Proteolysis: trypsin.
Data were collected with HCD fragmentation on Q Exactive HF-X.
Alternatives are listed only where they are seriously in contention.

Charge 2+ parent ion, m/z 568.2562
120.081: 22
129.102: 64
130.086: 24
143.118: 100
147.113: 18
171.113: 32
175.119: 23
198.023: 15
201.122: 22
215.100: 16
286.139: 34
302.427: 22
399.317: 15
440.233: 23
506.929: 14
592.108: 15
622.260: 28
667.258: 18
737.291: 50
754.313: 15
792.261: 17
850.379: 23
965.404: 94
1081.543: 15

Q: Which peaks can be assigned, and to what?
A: 143.118 -> a2 | 965.404 -> y8 | 737.291 -> y6 | 286.139 -> b3 | 171.113 -> b2 | 622.260 -> y5 | 850.379 -> y7 | 175.119 -> y1

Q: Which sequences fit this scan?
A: AVDLDEC(+57.02)ASR, confident, 99%